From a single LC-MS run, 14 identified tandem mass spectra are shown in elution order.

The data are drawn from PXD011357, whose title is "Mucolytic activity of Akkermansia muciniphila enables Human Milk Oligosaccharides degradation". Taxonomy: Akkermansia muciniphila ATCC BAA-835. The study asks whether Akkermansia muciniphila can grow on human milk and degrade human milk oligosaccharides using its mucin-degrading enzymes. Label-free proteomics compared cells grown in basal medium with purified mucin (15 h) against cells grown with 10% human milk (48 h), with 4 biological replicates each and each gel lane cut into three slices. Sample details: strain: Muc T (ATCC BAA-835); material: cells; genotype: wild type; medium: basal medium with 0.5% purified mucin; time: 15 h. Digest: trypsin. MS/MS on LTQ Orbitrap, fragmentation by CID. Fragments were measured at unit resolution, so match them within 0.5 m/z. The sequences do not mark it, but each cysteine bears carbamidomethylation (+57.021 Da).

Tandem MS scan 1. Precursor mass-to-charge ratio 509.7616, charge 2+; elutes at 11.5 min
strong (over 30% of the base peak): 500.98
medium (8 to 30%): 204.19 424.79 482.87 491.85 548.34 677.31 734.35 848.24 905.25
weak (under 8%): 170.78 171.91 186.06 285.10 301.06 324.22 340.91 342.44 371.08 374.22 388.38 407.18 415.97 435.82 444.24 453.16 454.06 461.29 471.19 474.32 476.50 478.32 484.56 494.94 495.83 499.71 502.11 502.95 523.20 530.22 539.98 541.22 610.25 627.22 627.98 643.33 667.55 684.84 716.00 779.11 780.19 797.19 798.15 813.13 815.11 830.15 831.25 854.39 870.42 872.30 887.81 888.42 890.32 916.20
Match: LGNGESSGLGK, probability 99%
Peak annotations: y2 +GK at 204.19; y4 +GL at 374.22; y5 +S at 461.29; y6 +S at 548.34; y7 +E at 677.31; y8 +G at 734.35; y9 +N at 848.24; y9(2+) at 424.79; y10 +G at 905.25; b5 at 471.19; y10-17 at 888.42; b5-17 at 454.06; b6-17 at 541.22; b7-18 at 627.22; parent-18(2+) at 500.98

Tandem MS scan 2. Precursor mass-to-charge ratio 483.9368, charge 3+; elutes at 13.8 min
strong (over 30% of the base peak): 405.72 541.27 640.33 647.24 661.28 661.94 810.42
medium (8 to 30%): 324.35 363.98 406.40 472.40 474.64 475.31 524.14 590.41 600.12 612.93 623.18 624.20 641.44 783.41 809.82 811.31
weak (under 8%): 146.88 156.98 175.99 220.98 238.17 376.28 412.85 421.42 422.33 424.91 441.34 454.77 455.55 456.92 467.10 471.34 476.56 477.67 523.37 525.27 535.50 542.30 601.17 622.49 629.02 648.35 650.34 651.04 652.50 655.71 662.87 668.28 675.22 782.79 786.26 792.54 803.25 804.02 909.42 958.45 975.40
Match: KPSEVVYGDVTKK, probability 99%
Peak annotations: y3 +TKK at 376.28; y4 +V at 475.31; y4(2+) at 238.17; y5 +D at 590.41; y6 +G at 647.24; y6(2+) at 324.35; y7 +Y at 810.42; y7(2+) at 405.72; y8 +V at 909.42; y11(2+) +SEV at 612.93; y12(2+) +P at 661.28; b5 at 541.27; b6 +V at 640.33; b9 +YGD at 975.40; b9-17 at 958.45; b5 13C at 542.30; b6 13C at 641.44; y6 13C at 648.35; y7 13C at 811.31

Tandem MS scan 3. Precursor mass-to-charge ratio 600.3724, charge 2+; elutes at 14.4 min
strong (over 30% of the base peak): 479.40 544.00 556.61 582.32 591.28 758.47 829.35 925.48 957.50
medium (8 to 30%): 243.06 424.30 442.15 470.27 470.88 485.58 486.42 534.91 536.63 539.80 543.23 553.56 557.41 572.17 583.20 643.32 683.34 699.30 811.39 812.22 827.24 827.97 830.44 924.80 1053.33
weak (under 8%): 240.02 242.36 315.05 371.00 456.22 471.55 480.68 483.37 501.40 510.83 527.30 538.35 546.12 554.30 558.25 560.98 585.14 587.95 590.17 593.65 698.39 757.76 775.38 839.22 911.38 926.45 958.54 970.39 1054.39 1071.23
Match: IEKADAALLKK, probability 99%
Peak annotations: y4 at 501.40; y5 +A at 572.17; y6 +A at 643.32; y7 +D at 758.47; y8 +A at 829.35; y9 +K at 957.50; y9(2+) at 479.40; y10(2+) +E at 544.00; b2 +IE at 243.06; b4 +KA at 442.15; b7 +DAA at 699.30; b8 +L at 812.22; b9 +L at 925.48; b10 +K at 1053.33; y4-18 at 483.37; y5-18 at 554.30; y8-18 at 811.39; y10-18(2+) at 534.91; b4-18 at 424.30; parent-18(2+) at 591.28; y8 13C at 830.44; b9 13C at 926.45; y9 13C at 958.54; b10 13C at 1054.39

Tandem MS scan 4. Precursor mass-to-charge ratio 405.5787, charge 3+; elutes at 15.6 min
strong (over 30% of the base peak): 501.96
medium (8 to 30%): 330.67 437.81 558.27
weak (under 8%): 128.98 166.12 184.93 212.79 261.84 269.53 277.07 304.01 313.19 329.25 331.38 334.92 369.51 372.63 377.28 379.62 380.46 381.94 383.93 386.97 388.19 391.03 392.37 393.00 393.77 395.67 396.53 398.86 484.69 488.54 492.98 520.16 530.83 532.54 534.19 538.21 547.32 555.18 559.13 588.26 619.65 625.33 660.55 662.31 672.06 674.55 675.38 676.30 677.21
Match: VIKVDSIERR, probability 99%
Peak annotations: y5(2+) at 330.67; y6(2+) +D at 388.19; y7(2+) +V at 437.81; y8(2+) +K at 501.96; y9(2+) +I at 558.27

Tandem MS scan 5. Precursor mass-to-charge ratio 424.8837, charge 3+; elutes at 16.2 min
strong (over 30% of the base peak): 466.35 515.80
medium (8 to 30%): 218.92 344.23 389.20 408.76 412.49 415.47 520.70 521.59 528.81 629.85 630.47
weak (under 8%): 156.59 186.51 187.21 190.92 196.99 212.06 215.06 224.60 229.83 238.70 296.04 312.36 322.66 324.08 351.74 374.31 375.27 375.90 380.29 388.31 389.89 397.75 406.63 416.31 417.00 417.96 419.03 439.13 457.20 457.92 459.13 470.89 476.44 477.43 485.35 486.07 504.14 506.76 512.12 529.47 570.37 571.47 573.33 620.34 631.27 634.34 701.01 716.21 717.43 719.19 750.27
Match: EIVDNFKDHR, probability 99%
Peak annotations: y6(2+) at 408.76; y7(2+) +D at 466.35; y8(2+) +V at 515.80; y8(3+) at 344.23; b4 at 457.20

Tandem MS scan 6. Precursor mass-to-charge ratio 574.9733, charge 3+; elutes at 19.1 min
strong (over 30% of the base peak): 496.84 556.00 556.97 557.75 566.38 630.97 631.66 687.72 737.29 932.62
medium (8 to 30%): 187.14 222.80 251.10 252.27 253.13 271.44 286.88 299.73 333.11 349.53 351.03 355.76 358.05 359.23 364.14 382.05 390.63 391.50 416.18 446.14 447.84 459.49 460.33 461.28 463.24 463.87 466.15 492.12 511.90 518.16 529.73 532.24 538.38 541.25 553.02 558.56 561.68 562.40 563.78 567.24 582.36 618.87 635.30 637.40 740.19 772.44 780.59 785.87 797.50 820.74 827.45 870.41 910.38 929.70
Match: YSVLVESEKQADKAR, probability 95%
Peak annotations: y11(2+) at 630.97; y12(2+) +L at 687.72; y13(2+) +V at 737.29; y14(2+) +S at 780.59; b2 +YS at 251.10; b4 +VL at 463.24; b5 +V at 562.40; b10(2+) at 582.36

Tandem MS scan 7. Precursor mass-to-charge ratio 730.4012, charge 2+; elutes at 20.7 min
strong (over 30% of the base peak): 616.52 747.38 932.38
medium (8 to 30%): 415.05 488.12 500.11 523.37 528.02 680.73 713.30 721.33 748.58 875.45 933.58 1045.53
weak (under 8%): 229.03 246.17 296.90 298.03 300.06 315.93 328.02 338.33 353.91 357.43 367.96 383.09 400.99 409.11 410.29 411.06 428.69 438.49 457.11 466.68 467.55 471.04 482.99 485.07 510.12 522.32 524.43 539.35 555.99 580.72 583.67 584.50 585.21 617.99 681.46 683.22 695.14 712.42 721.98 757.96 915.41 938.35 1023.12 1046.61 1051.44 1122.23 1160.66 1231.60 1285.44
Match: VEADIGKPQIAYR, probability 99%
Peak annotations: y3 +AYR at 409.11; y4 +I at 522.32; y6 +PQ at 747.38; y7 +K at 875.45; y8 +G at 932.38; y8(2+) at 466.68; y9 +I at 1045.53; y9(2+) at 523.37; y10 +D at 1160.66; y10(2+) at 580.72; y11 +A at 1231.60; y11(2+) at 616.52; y12(2+) +E at 680.73; b2 +VE at 229.03; b3 +A at 300.06; b4 +D at 415.05; b5 +I at 528.02; b6 +G at 585.21; b7 +K at 713.30; b9 +PQ at 938.35; b10 +I at 1051.44; y8-17 at 915.41; b5-18 at 510.12; a5 at 500.11; parent-18(2+) at 721.33; y3 13C at 410.29; y6 13C at 748.58; y8 13C at 933.58; y9 13C at 1046.61

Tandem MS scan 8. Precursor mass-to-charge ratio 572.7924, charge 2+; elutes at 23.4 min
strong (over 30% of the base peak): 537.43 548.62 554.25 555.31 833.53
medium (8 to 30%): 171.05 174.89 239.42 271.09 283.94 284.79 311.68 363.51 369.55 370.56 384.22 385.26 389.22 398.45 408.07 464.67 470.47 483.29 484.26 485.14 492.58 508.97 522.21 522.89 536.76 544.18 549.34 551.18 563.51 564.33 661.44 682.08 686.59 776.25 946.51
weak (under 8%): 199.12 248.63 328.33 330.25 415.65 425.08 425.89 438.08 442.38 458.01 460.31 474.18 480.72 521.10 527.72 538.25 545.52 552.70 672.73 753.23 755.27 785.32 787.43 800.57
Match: TPLGDINCVR, probability 99%
Peak annotations: y4 at 548.62; y5 +I at 661.44; y6 +D at 776.25; y7 +G at 833.53; y8 +L at 946.51; b2 +TP at 199.12; b5 +LGD at 484.26; a2 at 171.05

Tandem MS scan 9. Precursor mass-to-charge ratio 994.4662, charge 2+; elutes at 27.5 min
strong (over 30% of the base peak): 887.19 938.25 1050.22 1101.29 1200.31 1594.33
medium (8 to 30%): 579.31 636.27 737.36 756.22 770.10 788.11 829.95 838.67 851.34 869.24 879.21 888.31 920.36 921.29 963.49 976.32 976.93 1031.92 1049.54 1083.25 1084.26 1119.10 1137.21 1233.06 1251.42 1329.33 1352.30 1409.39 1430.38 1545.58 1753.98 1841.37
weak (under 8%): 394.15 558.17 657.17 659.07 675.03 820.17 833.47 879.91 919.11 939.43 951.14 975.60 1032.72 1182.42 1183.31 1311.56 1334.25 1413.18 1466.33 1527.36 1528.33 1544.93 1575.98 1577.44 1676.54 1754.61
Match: VLVMDTEVYSNTGGQCSK, probability 99%
Peak annotations: y3 +CSK at 394.15; y5 +GQ at 579.31; y6 +G at 636.27; y7 +T at 737.36; y8 +N at 851.34; y9 +S at 938.25; y10 +Y at 1101.29; y11 +V at 1200.31; y12 +E at 1329.33; y13 +T at 1430.38; y14 +D at 1545.58; y15 +M at 1676.54; y15(2+) at 838.67; b5 at 558.17; b6 +T at 659.07; b7 +E at 788.11; b8 +V at 887.19; b9 +Y at 1050.22; b10 +S at 1137.21; b11 +N at 1251.42; b12 +T at 1352.30; b13 +G at 1409.39; b14 +G at 1466.33; b15 +Q at 1594.33; b16 +C at 1754.61; b17 +S at 1841.37; y10-18 at 1083.25; y11-18 at 1182.42; y14-18 at 1527.36; y16-18(2+) at 879.21; b7-18 at 770.10; b8-18 at 869.24; b12-18 at 1334.25; b15-17 at 1577.44; y9 13C at 939.43

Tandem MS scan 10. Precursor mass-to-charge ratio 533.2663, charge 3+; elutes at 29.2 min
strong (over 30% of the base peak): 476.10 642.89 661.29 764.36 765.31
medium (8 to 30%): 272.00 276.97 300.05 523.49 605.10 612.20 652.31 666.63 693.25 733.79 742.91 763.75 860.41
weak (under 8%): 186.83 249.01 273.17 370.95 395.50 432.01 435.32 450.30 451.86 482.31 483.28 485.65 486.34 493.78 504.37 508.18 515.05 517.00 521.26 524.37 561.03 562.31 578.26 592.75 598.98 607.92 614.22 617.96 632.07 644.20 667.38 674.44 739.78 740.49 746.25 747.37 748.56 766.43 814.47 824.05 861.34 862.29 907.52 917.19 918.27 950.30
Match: IYSGGLGYLSGSHMR, probability 99%
Peak annotations: y6 at 674.44; y8 +YL at 950.30; y8(2+) at 476.10; y9(2+) +G at 504.37; y10(2+) +L at 561.03; y12(2+) +GG at 617.96; y13(2+) +S at 661.29; y14(2+) +Y at 742.91; b2 +IY at 276.97; y13-18(2+) at 652.31; y14-18(2+) at 733.79

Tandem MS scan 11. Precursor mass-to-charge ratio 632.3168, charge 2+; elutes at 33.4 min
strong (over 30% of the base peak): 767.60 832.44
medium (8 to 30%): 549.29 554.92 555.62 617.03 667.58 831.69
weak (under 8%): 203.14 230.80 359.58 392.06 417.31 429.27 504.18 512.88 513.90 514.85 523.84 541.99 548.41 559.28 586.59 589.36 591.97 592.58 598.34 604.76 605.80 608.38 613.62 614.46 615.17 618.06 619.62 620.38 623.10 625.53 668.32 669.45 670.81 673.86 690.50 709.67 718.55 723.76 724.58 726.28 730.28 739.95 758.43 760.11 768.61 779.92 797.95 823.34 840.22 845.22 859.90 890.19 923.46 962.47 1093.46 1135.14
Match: GLMEDTISLER, probability 90%
Peak annotations: y4 at 504.18; y5 +I at 617.03; y9 at 1093.46; b7 at 760.11

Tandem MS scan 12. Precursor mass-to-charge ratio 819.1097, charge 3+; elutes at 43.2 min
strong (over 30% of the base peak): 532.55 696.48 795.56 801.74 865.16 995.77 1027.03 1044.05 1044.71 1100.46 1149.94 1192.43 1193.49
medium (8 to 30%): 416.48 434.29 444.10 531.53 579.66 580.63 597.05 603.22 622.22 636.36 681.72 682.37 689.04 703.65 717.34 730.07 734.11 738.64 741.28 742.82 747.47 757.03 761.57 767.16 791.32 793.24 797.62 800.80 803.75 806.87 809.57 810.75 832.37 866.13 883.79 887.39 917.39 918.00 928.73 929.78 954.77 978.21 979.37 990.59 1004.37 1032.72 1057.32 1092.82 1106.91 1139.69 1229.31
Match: GVVLPGVAVGLDPGLNDGHWAVANK, probability 90%
Peak annotations: y14(2+) at 747.47; y15(2+) +L at 803.75; y16(2+) +G at 832.37; y18(2+) +AV at 917.39; y20(2+) +GV at 995.77; y21(2+) +P at 1044.05; y21(3+) at 696.48; y22(2+) +L at 1100.46; y23(2+) +V at 1149.94; b7 at 622.22; b16(2+) at 730.07

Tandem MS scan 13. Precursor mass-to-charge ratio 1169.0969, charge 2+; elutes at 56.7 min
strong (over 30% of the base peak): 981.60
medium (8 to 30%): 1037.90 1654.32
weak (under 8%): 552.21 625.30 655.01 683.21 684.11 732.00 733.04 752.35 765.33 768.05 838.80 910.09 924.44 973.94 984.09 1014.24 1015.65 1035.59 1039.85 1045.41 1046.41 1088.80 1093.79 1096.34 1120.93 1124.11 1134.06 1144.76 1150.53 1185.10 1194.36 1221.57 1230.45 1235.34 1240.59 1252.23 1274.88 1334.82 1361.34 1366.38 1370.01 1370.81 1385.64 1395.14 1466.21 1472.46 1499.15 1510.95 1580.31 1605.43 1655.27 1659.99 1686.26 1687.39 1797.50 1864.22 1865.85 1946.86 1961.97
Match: YVLPPLPYAYDALEPMLDEK, probability 90%
Peak annotations: y6 at 732.00; y14 at 1654.32; y17(2+) +PPL at 981.60; y18(2+) +L at 1037.90; b6 at 683.21; b9 +PYA at 1014.24; b14 at 1605.43; b6 13C at 684.11; y6 13C at 733.04; y14 13C at 1655.27

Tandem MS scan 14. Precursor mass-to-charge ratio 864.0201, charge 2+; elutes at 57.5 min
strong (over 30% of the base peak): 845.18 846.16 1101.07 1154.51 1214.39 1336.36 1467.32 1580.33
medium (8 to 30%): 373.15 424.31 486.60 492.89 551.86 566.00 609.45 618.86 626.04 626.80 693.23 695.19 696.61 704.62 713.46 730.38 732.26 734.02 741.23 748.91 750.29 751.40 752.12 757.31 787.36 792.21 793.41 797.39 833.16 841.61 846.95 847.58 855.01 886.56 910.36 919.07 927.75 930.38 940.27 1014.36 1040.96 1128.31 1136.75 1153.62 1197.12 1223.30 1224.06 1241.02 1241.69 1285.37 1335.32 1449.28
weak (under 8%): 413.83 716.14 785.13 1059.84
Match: NITLALSQEALSLIIK, probability 99%
Peak annotations: y3 +IIK at 373.15; y7 at 757.31; y8 +E at 886.56; y9 +Q at 1014.36; y11 +LS at 1214.39; y14(2+) +TLA at 750.29; b6 at 626.04; b7 +S at 713.46; b11 at 1154.51; b12 +S at 1241.69; b7-18 at 695.19; a4 at 413.83; parent-18(2+) at 855.01